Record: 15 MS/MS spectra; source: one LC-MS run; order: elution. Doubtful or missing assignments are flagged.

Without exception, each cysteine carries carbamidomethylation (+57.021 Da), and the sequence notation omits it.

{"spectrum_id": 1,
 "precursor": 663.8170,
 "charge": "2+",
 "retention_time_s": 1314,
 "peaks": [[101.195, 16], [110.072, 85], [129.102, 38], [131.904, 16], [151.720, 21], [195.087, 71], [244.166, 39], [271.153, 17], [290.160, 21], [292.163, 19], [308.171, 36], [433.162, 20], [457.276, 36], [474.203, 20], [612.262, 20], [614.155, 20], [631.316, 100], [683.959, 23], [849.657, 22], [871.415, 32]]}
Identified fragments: 244.166 y2 +PK, 457.276 y5 +VGG, 195.087 b2 +HG, 308.171 b3 +L, 129.102 y1-H2O, 290.160 b3-H2O, 631.316 parent-CH4SO++, 110.072 imm(H)
Call: HGLM[Oxidation]GANGDVGGPK at M+1
Certainty: very likely
Other possibilities: -
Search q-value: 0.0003

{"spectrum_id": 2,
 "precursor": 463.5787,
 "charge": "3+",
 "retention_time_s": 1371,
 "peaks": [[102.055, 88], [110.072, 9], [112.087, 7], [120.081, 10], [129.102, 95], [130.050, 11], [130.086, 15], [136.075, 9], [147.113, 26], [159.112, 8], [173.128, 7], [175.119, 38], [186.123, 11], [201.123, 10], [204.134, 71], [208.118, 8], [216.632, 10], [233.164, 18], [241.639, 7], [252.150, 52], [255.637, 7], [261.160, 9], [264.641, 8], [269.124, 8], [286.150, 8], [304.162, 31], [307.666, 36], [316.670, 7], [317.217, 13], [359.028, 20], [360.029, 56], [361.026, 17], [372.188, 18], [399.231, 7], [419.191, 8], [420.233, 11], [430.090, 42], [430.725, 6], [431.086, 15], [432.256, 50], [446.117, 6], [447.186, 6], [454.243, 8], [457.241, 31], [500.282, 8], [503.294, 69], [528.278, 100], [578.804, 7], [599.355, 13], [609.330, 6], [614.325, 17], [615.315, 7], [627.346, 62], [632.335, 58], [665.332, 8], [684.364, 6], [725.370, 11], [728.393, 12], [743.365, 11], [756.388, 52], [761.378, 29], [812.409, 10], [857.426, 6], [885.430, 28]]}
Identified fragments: 175.119 y1 +R, 304.162 y2 +E, 432.256 y3 +K, 216.632 y3++, 503.294 y4 +A, 252.150 y4++, 632.335 y5 +E, 316.670 y5++, 761.378 y6 +E, 430.725 y7++ +V, 286.150 b2 +ER, 399.231 b3 +L, 528.278 b4 +E, 264.641 b4++, 627.346 b5 +V, 756.388 b6 +E, 885.430 b7 +E, 208.118 y3-NH3++, 614.325 y5-H2O, 615.315 y5-NH3, 307.666 y5-H2O++, 743.365 y6-H2O, 372.188 y6-H2O++, 269.124 b2-NH3, 255.637 b4-H2O++, 609.330 b5-H2O, 102.055 a1, 500.282 a4, 599.355 a5, 728.393 a6, 457.241 parent-H2O+++, 112.087 imm(R-NH3)
Call: ERLEVEEAKER at M+1
Certainty: near certain
Other possibilities: -
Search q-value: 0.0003

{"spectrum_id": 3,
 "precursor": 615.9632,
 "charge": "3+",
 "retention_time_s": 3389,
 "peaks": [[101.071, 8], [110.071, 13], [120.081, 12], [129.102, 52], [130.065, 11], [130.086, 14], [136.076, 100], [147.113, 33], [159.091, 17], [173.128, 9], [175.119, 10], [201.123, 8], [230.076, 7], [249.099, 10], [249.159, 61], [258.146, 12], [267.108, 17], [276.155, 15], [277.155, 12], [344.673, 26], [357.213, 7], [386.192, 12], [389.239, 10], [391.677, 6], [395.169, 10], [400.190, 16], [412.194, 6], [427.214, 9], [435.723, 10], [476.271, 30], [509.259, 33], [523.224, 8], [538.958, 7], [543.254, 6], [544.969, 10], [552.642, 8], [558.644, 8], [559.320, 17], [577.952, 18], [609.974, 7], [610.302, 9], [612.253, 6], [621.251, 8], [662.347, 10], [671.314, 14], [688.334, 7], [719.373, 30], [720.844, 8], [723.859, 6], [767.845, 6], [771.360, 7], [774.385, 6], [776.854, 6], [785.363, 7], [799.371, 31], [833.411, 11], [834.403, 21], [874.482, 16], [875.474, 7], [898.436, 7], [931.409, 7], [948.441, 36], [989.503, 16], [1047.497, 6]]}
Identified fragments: 147.113 y1 +K, 276.155 y2 +E, 389.239 y3 +L, 476.271 y4 +S, 662.347 y5 +W, 719.373 y6 +G, 834.403 y7 +N[Deamidated], 948.441 y8 +N, 1047.497 y9 +V, 720.844 y12++ +HQQ, 785.363 y13++ +E, 277.155 b2 +YI, 543.254 b4 +EH, 671.314 b5 +Q, 799.371 b6 +Q, 400.190 b6++, 898.436 b7 +V, 129.102 y1-H2O, 130.086 y1-NH3, 258.146 y2-H2O, 931.409 y8-NH3, 391.677 b6-NH3++, 776.854 b13-H2O++, 249.159 a2, 173.128 int(SL-CO), 201.123 int(SL), 230.076 int(NN[Deamidated]), 249.099 int(EH-H2O), 267.108 int(EH), 395.169 int(EHQ), 523.224 int(EHQQ), 101.071 imm(Q), 110.071 imm(H), 136.076 imm(Y), 159.091 imm(W)
Call: YIEHQQVNN[Deamidated]GWSLEK
Certainty: very likely
Other possibilities: YIEHQQVN[Deamidated]NGWSLEK [long shot]
Too few site-determining ions to place the modification firmly.
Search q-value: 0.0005

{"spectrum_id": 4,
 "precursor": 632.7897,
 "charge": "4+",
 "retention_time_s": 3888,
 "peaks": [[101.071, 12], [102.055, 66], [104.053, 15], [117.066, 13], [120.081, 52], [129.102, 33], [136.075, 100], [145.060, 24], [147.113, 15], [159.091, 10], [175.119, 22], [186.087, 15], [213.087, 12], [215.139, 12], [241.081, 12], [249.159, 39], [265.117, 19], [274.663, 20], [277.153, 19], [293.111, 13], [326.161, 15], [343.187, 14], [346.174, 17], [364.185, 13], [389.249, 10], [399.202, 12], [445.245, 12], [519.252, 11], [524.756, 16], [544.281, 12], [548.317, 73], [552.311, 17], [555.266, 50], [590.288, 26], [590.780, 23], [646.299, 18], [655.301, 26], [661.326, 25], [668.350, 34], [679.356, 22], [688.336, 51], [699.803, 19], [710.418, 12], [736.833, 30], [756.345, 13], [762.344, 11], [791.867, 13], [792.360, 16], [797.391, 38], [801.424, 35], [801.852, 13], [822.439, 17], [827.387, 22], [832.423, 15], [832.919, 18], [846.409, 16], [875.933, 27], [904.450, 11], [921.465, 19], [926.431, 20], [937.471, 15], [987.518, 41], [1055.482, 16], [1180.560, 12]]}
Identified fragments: 147.113 y1 +K, 389.249 y3 +NK, 552.311 y4 +Y, 822.439 y7 +GNV, 937.471 y8 +D, 1180.560 y10 +DQ, 590.780 y10++, 655.301 y11++ +E, 736.833 y12++ +Y, 343.187 b2 +WR, 555.266 b4 +PD, 668.350 b5 +L, 797.391 b6 +E, 399.202 b6++, 926.431 b7 +E, 1055.482 b8 +E, 129.102 y1-H2O, 524.756 y9-NH3++, 646.299 y11-H2O++, 792.360 y13-H2O++, 326.161 b2-NH3, 101.071 imm(Q), 102.055 imm(E), 136.075 imm(Y), 159.091 imm(W)
Call: WRPDLEEEYEDQDGNVYNKK at M+1
Certainty: near certain
Other possibilities: -
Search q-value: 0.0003

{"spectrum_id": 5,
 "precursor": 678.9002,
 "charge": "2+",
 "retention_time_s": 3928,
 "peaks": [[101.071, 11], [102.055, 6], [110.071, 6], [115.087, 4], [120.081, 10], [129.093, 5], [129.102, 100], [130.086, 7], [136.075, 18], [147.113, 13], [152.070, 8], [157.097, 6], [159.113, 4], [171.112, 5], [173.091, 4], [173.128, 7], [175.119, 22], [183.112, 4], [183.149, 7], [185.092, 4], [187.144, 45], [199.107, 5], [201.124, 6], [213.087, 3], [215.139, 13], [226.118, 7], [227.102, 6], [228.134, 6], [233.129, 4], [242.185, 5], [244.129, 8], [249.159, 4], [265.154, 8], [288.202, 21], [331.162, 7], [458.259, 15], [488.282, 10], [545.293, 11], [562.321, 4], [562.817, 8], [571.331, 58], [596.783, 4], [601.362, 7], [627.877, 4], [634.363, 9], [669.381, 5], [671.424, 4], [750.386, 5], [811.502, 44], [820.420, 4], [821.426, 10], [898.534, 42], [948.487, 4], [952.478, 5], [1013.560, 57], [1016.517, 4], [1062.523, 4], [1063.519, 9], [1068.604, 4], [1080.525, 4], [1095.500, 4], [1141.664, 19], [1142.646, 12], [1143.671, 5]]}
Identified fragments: 175.119 y1 +R, 288.202 y2 +I, 488.282 y4 +AE, 601.362 y5 +I, 811.502 y7 +PI, 898.534 y8 +S, 1013.560 y9 +D, 1141.664 y10 +K, 571.331 y10++, 627.877 y11++ +L, 215.139 b2 +TL, 458.259 b4 +KD, 545.293 b5 +S, 562.321 y10-H2O++, 562.817 y10-NH3++, 187.144 a2, 157.097 int(SP-CO), 185.092 int(SP), 242.185 int(LK), 244.129 int(KD), 331.162 int(KDS), 102.055 imm(E)
Call: TLKDSPIIAEIR at M+1
Certainty: near certain
Other possibilities: -
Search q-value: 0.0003

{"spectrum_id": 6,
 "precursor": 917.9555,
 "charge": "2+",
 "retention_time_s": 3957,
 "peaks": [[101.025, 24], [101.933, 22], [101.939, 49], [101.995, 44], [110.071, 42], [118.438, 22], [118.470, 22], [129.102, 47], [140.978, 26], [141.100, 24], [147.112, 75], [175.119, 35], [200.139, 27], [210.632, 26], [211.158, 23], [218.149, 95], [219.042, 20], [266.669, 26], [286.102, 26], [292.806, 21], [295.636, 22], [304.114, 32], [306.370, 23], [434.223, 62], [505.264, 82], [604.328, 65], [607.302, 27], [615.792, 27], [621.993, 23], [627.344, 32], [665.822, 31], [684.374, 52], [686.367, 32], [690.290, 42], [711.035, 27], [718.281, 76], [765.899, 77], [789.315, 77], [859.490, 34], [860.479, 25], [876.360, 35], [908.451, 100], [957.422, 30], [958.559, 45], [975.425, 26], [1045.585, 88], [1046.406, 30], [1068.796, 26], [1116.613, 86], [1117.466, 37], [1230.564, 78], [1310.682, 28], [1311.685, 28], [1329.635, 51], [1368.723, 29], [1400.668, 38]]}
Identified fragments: 147.112 y1 +K, 218.149 y2 +A, 434.223 y4 +SE, 505.264 y5 +A, 604.328 y6 +V, 859.490 y9 +AAL, 958.559 y10 +V, 1045.585 y11 +S, 1116.613 y12 +A, 627.344 y13++ +H, 1310.682 y14 +G, 684.374 y15++ +G, 765.899 y16++ +Y, 304.114 b3 +SSE, 718.281 b7, 789.315 b8 +A, 876.360 b9 +S, 975.425 b10 +V, 1230.564 b13 +AAL, 615.792 b13++, 1329.635 b14 +V, 1400.668 b15 +A, 129.102 y1-H2O, 200.139 y2-H2O, 286.102 b3-H2O, 957.422 b10-H2O, 908.451 parent-H2O++, 110.071 imm(H), 1311.685 y14 isotope
Call: SSEYGGHASVAALVASEAK at M+1
Certainty: near certain
Other possibilities: -
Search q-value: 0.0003

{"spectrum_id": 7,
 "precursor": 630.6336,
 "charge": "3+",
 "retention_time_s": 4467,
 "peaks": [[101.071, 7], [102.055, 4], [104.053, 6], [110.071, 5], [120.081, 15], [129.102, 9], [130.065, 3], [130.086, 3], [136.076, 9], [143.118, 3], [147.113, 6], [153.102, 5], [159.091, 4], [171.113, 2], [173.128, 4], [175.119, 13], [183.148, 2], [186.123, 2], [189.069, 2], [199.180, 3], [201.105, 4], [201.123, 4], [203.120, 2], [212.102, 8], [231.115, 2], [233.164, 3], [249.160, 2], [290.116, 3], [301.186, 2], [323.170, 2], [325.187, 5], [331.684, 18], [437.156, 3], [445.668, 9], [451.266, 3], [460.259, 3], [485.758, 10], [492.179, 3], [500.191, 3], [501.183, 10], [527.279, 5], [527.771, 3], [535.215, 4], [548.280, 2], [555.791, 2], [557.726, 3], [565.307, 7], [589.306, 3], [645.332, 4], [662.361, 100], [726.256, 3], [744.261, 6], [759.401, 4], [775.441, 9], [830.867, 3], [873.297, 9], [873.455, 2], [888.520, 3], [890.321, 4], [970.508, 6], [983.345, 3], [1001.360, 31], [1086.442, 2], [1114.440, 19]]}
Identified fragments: 175.119 y1 +R, 451.266 y3 +LY, 565.307 y4 +N, 662.361 y5 +P, 331.684 y5++, 775.441 y6 +I, 888.520 y7 +L, 500.191 b5, 744.261 b7 +ED, 873.297 b8 +E, 437.156 b8++, 1001.360 b9 +Q, 501.183 b9++, 1114.440 b10 +L, 557.726 b10++, 548.280 y4-NH3, 645.332 y5-NH3, 323.170 y5-NH3++, 726.256 b7-H2O, 983.345 b9-H2O, 492.179 b9-H2O++, 189.069 int(GM), 212.102 int(PN), 325.187 int(IPN), 101.071 imm(Q), 102.055 imm(E), 104.053 imm(M), 110.071 imm(H), 136.076 imm(Y)
Call: SGMSHEDEQLIPNLYR at M+1
Certainty: near certain
Other possibilities: -
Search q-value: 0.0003

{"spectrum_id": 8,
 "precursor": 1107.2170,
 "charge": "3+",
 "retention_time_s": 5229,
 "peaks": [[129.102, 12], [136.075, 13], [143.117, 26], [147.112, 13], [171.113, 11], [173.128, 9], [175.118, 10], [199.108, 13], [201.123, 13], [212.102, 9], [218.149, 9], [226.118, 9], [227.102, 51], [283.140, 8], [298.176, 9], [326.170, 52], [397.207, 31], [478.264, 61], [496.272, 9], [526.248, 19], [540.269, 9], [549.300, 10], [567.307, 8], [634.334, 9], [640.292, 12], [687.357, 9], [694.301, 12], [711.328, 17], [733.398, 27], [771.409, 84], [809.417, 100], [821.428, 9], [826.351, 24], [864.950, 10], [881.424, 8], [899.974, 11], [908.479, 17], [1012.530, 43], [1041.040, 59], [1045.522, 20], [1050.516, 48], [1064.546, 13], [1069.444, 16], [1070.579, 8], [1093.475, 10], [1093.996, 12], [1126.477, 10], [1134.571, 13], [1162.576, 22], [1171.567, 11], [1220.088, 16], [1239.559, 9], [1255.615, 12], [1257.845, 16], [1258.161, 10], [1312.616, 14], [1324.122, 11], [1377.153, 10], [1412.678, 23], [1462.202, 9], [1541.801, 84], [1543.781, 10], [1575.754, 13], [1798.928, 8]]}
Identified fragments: 147.112 y1 +K, 478.264 y4 +PFS, 549.300 y5 +A, 809.417 y7 +PY, 908.479 y8 +V, 1045.522 y9 +H, 687.357 y12++ +SLQ, 1541.801 y14 +PA, 771.409 y14++, 1798.928 y17 +ASV, 899.974 y17++, 1012.530 y20++ +PGA, 1041.040 y21++ +G, 1162.576 y23++ +GW, 1220.088 y24++ +D, 1255.615 y25++ +A, 1312.616 y26++ +N, 1377.153 y27++ +E, 1412.678 y28++ +A, 1462.202 y29++ +V, 171.113 b2 +AV, 397.207 b4 +PE, 496.272 b5 +V, 567.307 b6 +A, 881.424 b9 +ENA, 1239.559 b12 +DGW, 129.102 y1-H2O, 143.117 a2, 173.128 int(SL-CO), 199.108 int(PE-CO), 201.123 int(SL), 212.102 int(GPG), 226.118 int(PGA), 227.102 int(PE), 283.140 int(GPGA), 326.170 int(VPE), 526.248 int(PEVAE), 640.292 int(PEVAEN), 136.075 imm(Y)
Call: AVPEVAENADGWGPGAASVPASLQHVPYAPFSK
Certainty: near certain
Other possibilities: -
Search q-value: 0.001

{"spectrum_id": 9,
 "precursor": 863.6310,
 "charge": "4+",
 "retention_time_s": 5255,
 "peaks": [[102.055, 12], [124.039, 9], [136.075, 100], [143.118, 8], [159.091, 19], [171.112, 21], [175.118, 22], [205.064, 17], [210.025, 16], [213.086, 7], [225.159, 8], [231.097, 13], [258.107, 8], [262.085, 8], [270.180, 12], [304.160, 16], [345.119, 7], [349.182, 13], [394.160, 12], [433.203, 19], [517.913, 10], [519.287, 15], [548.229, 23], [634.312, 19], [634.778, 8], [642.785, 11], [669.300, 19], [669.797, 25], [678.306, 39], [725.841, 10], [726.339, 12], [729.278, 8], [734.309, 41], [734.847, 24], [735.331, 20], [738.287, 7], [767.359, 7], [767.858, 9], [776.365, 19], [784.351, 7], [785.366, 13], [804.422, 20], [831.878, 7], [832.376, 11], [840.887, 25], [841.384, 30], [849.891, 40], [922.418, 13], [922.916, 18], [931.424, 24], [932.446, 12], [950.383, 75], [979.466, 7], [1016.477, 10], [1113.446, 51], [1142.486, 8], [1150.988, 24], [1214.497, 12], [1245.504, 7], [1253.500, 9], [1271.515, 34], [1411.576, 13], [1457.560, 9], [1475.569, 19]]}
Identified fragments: 175.118 y1 +R, 304.160 y2 +E, 433.203 y3 +E, 548.229 y4 +D, 734.309 y5 +W, 950.383 y7 +SE, 1113.446 y8 +Y, 1214.497 y9 +T, 1271.515 y10 +G, 1475.569 y12 +GM[Oxidation], 738.287 y12++, 258.107 b2 +QE, 642.785 b11++, 678.306 b12++ +A, 734.847 b13++ +I, 785.366 b14++ +T, 849.891 b15++ +E, 931.424 b16++ +Y, 1016.477 b18++ +LG, 1253.500 y10-H2O, 1411.576 y12-CH4SO, 1457.560 y12-H2O, 729.278 y12-H2O++, 669.300 b12-H2O++, 669.797 b12-NH3++, 725.841 b13-H2O++, 726.339 b13-NH3++, 776.365 b14-H2O++, 840.887 b15-H2O++, 841.384 b15-NH3++, 922.418 b16-H2O++, 922.916 b16-NH3++, 143.118 int(LG-CO), 171.112 int(LG), 205.064 int(GM[Oxidation]), 213.086 int(TE-H2O), 231.097 int(TE), 262.085 int(GM[Oxidation]G), 394.160 int(TEY), 102.055 imm(E), 136.075 imm(Y), 159.091 imm(W)
Call: QESDKHTETLDAITEYLGM[Oxidation]GTYSEWDEER at M+2
Certainty: near certain
Other possibilities: -
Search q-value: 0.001

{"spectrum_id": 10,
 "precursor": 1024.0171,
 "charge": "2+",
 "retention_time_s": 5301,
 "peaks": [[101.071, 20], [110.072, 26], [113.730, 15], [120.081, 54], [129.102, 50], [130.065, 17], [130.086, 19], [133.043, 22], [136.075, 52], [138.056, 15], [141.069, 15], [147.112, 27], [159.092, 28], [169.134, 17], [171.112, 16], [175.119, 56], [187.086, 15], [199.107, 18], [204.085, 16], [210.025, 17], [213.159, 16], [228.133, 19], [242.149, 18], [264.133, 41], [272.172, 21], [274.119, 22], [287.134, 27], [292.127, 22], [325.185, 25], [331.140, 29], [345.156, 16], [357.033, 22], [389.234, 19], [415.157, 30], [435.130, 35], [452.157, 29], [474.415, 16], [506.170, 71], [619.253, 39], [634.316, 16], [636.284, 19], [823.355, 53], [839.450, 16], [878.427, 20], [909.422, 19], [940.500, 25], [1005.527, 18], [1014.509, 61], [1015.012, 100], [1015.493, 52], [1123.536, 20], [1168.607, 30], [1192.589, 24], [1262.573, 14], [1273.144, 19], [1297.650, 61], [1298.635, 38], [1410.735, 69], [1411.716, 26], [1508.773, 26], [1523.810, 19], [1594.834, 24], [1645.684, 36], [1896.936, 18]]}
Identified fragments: 147.112 y1 +K, 389.234 y3 +LE, 839.450 y7, 940.500 y8 +T, 1168.607 y10 +DL, 1297.650 y11 +E, 1410.735 y12 +L, 1523.810 y13 +L, 1594.834 y14 +A, 292.127 b2 +QY, 452.157 b3 +C, 636.284 b5 +AL, 129.102 y1-H2O, 130.086 y1-NH3, 274.119 b2-H2O, 435.130 b3-NH3, 506.170 b4-NH3, 619.253 b5-NH3, 101.071 a1, 264.133 a2, 1014.509 parent-H2O++, 1015.012 parent-NH3++, 345.156 int(CAL), 110.072 imm(H), 133.043 imm(C(cam)), 136.075 imm(Y)
Call: QYCALLEDLTAEHLLEK at M+1
Certainty: near certain
Other possibilities: -
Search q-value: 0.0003

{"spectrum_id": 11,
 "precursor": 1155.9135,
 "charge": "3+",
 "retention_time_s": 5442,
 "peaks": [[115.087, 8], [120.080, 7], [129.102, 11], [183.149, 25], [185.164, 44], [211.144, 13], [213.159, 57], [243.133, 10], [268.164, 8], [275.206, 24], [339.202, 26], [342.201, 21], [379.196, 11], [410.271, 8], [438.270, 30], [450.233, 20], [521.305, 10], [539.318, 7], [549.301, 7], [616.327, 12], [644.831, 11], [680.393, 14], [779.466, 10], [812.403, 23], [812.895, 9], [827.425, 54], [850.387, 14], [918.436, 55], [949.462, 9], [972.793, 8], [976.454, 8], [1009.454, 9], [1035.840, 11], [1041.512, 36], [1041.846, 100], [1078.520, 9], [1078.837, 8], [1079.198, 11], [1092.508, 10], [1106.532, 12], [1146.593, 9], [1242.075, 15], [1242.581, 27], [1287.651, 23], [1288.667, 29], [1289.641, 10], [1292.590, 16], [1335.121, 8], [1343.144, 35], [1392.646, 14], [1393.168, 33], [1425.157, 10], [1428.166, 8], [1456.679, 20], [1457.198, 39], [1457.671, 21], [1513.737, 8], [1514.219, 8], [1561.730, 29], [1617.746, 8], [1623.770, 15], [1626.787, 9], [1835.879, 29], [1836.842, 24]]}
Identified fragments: 275.206 y2 +KK, 616.327 y5 +PED, 827.425 y7 +PN, 1288.667 y11, 644.831 y11++, 1623.770 y14 +GMF, 812.403 y14++, 1835.879 y16 +PD, 918.436 y16++, 1242.075 y22++, 1292.590 y23++ +T, 1343.144 y24++ +T, 1392.646 y25++ +V, 1428.166 y26++ +A, 1456.679 y27++ +G, 1561.730 y29++ +PL, 1041.512 y29+++, 213.159 b2 +VL, 342.201 b3 +E, 680.393 b7, 779.466 b8 +V, 129.102 y1-H2O, 1617.746 y30-NH3++, 185.164 a2, 183.149 int(PL-CO), 211.144 int(PL), 243.133 int(LE), 268.164 int(PLG), 339.202 int(PLGA), 438.270 int(PLGAV), 539.318 int(PLGAVT), 120.080 imm(F), 1041.846 y29+++ isotope, 1242.581 y22++ isotope
Call: VLEPLGAVTTGSQFLDPDGMFPNHIPNPEDKK at M+2
Certainty: very likely
Other possibilities: -
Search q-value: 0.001

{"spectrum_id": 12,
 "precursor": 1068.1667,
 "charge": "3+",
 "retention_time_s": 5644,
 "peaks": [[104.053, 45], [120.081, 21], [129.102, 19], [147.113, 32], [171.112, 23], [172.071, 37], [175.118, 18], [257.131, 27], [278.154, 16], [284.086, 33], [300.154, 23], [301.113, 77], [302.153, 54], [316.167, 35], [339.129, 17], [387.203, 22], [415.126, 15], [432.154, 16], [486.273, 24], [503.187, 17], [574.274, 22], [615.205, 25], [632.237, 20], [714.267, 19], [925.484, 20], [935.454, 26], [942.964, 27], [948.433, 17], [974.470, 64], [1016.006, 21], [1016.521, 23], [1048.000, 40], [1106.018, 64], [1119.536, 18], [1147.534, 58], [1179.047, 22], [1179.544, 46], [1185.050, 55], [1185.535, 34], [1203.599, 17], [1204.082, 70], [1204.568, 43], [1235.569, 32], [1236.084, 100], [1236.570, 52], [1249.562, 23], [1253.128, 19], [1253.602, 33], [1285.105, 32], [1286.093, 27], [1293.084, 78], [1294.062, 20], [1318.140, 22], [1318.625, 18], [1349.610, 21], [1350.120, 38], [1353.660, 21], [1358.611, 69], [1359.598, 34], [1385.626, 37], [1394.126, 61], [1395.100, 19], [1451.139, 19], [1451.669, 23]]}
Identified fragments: 147.113 y1 +K, 1119.536 y19++, 1185.050 y20++ +M, 1249.562 y21++ +E, 1293.084 y22++ +S, 1358.611 y23++ +M, 1394.126 y24++ +A, 171.112 b2 +VA, 302.153 b3 +M, 486.273 b5 +LA, 129.102 y1-H2O, 1349.610 y23-H2O++, 1385.626 y24-NH3++, 316.167 int(AML), 387.203 int(AMLA), 104.053 imm(M), 1350.120 y23-H2O++ isotope
Call: VAMLAMSEMNVESEIIEDDMRSPEYLAK at M+1
Certainty: very likely
Other possibilities: -
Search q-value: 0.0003

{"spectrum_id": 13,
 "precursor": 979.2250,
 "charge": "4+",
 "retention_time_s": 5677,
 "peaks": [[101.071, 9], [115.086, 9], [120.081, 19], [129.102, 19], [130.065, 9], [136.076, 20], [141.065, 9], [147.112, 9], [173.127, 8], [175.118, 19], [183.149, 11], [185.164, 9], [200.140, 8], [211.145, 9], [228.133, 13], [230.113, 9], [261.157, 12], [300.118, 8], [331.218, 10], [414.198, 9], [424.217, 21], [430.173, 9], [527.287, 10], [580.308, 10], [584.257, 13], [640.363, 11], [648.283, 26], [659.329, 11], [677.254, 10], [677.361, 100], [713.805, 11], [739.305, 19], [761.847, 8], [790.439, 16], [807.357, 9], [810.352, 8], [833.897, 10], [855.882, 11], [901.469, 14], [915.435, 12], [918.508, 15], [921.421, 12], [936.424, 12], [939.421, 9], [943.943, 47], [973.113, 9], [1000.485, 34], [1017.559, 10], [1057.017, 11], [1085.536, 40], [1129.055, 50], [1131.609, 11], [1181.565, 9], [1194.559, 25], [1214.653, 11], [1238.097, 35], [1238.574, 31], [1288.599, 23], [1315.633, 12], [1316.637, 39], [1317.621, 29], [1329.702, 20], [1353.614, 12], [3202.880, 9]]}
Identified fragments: 147.112 y1 +K, 261.157 y2 +N, 424.217 y3 +Y, 580.308 y5 +GV, 677.361 y6 +P, 790.439 y7 +L, 918.508 y8 +Q, 1017.559 y9 +V, 1131.609 y10 +N, 1329.702 y12 +PT, 739.305 b7, 939.421 b9 +TV, 129.102 y1-H2O, 901.469 y8-NH3, 1214.653 y11-H2O, 430.173 b5-H2O, 921.421 b9-H2O, 414.198 int(NIAD), 101.071 imm(Q), 136.076 imm(Y)
Call: MGGTTQYTVNNQMVNATLMNIADNPTNVQLPGVYNK at M+2
Certainty: very likely
Other possibilities: -
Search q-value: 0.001

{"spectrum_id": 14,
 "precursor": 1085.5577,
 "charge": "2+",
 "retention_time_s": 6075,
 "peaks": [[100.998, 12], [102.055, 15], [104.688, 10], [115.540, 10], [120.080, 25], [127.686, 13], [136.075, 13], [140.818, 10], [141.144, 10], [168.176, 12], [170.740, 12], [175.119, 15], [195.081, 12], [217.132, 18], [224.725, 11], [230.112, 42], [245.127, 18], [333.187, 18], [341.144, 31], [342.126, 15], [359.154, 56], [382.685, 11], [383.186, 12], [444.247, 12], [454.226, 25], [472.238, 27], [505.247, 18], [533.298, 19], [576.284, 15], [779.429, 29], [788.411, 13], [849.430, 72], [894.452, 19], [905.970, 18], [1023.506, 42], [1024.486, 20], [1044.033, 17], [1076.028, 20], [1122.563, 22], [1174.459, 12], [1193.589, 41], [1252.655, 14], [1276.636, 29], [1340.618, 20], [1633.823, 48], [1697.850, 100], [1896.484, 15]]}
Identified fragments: 175.119 y1 +R, 333.187 y3 +TG, 533.298 y5 +SI, 779.429 y7 +VF, 894.452 y8 +D, 1023.506 y9 +E, 1122.563 y10 +V, 1697.850 y15, 849.430 y15++, 905.970 y16++ +L, 230.112 b2 +QT, 359.154 b3 +E, 472.238 b4 +L, 341.144 b3-H2O, 342.126 b3-NH3, 454.226 b4-H2O, 1076.028 parent-H2O++, 217.132 int(PF-CO), 245.127 int(PF), 505.247 int(PFLM[Oxidation]), 576.284 int(PFLM[Oxidation]A), 102.055 imm(E), 120.080 imm(F)
Call: QTELPFLM[Oxidation]AVEDVFSITGR at M+1
Certainty: very likely
Other possibilities: -
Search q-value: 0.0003

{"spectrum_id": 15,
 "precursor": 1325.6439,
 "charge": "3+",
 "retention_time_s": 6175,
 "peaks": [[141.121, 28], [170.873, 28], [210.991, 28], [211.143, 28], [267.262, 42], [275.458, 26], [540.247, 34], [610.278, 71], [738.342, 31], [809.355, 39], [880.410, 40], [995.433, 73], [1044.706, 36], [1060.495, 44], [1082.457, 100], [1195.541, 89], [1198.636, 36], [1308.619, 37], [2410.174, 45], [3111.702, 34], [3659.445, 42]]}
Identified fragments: 610.278 y5, 738.342 y6 +Q, 809.355 y7 +A, 880.410 y8 +A, 995.433 y9 +D, 1082.457 y10 +S, 1195.541 y11 +I, 1308.619 y12 +L, 1060.495 b11-H2O
Call: AAGFTEETGTLGDVLETVSESDLVMLLISDAAQADNYK at M+1
Certainty: toss-up
Other possibilities: -

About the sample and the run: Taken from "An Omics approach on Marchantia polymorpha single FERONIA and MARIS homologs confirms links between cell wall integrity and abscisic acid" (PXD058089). The sample material stems from Marchantia polymorpha. Experimental condition: run type: fraction series; material: thallus with rhizoids; pooled conditions: Tak-1, Tak-2, Mpfer-1, Mpmri-1; extract: strong cation exchange fractionation; fraction: SCX fraction 8. enzyme=trypsin. Spectra were recorded on Q Exactive Plus using HCD fragmentation.